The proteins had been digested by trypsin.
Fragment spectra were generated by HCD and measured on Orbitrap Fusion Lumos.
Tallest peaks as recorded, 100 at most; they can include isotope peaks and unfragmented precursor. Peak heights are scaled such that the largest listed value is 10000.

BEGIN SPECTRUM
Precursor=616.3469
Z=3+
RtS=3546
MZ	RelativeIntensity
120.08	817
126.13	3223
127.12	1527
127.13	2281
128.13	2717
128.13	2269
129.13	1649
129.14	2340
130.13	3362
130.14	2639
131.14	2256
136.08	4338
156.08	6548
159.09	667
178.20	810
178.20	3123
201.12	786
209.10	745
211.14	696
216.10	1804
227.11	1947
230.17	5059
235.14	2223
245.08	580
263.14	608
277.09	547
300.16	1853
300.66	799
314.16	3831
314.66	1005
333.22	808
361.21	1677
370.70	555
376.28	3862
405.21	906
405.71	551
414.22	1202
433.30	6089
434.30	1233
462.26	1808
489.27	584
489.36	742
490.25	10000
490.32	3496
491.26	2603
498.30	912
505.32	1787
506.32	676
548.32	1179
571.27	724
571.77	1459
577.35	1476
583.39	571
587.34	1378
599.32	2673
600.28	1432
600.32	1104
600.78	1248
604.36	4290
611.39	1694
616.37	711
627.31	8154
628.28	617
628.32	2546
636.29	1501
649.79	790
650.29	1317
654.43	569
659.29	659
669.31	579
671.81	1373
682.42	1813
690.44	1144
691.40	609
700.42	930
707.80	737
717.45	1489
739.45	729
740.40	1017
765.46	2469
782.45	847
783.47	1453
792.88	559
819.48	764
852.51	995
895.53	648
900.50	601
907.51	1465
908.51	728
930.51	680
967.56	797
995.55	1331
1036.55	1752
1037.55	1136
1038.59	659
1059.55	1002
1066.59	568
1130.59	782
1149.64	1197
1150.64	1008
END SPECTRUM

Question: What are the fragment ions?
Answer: 376.28 (y1 +K[TMT6plex]), 433.30 (y2 +G), 490.32 (y3 +G), 604.36 (y4 +N), 717.45 (y5 +L), 498.30 (b4), 611.39 (b5 +L), 682.42 (b6 +A), 783.47 (b7 +T), 930.51 (b8 +M[Oxidation]), 1059.55 (b9 +E), 1130.59 (b10 +A), 587.34 (y4-17), 700.42 (y5-17), 900.50 (y7-17), 765.46 (b7-18), 995.55 (b9-64), 1066.59 (b10-64), 583.39 (a5), 654.43 (a6), 230.17 (tag ion), 126.13 (tag reporter), 127.12 (tag reporter), 127.13 (tag reporter), 128.13 (tag reporter), 128.13 (tag reporter), 129.13 (tag reporter), 129.14 (tag reporter), 130.13 (tag reporter), 130.14 (tag reporter), 131.14 (tag reporter), 434.30 (y2 13C)

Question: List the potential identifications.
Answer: DRLLLATM[Oxidation]EALNGGK[TMT6plex] (secure, 99%)

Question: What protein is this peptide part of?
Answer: Aldehyde dehydrogenase 1A1 (Aldh1a1, P24549), residues 99 to 113.

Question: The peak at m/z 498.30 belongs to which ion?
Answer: The ion b4 accounts for m/z 498.30: the first 4 residues (DRLL), charge 1+.